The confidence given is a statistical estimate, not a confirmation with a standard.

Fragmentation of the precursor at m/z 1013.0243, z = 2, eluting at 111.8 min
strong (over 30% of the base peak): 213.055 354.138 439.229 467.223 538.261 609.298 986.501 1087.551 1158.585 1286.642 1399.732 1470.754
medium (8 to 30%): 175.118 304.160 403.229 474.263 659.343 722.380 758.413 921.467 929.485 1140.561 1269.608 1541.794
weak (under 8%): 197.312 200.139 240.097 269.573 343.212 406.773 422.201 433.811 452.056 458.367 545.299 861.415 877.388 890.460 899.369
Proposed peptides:
#1 QQNIAALQATGGNVNAAVER (99%)
Mods: none | Formula: C83H141N29O30 | Matched intensity: 84% | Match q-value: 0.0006 | Protein: Ubiquilin (CHLRE_15g637100v5, A0A2K3CWJ7) | Location: 602-621
Fragment ions: 1158.59 y12; 538.26 b5-NH3; 1286.64 y13; 467.22 b4-NH3; 1087.55 y11; 986.50 y10; 609.30 b6-NH3; 1399.73 y14; 1470.75 y15; 354.14 b3-NH3; 1541.79 y16; 929.49 y9; 659.34 y6; 1269.61 y13-NH3; 722.38 b7-NH3; 175.12 y1; 921.47 b9-NH3; 1140.56 y12-H2O; 474.26 y4; 403.23 y3; 758.41 y7; 304.16 y2; 545.30 y5; 240.10 b2-NH3

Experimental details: The material is from Chlamydomonas reinhardtii. For digestion, trypsin was used. Tandem mass spectra were obtained on Q Exactive HF.